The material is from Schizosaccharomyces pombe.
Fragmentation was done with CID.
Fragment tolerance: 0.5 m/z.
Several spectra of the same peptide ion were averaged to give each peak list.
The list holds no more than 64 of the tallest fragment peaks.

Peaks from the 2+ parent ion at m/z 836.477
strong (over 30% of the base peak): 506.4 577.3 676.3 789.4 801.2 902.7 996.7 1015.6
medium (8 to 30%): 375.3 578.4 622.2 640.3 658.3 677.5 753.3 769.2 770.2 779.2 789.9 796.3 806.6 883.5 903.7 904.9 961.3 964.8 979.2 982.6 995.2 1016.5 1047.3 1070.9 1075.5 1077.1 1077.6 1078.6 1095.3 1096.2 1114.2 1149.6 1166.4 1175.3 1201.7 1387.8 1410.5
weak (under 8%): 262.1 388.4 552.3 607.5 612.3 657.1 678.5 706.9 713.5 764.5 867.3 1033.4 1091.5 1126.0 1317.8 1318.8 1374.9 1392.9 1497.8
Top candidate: LNGADSVLLIVAMLSR [0.99]
PTMs: none; Elemental formula: C73H130N20O22S; Calculated monoisotopic mass: 1670.9389 Da; Bonds covered: 11 of 15
Ions assigned:
262.1,y2+
375.3,y3+
506.4,y4+
577.3,y5+
578.4,y5+ isotope
640.3,b7-NH3+
657.1,b7+
658.3,y6-H2O+
676.3,y6+
753.3,b8-NH3+
770.2,b8+
789.4,y7+
883.5,b9+
902.7,y8+
903.7,y8+ isotope
996.7,b10+
1015.6,y9+
1016.5,y9+ isotope
1077.6,b11-H2O+
1149.6,b12-NH3+
1166.4,b12+
1201.7,y11+
1387.8,y13+
1392.9,b14-H2O+
1497.8,b15+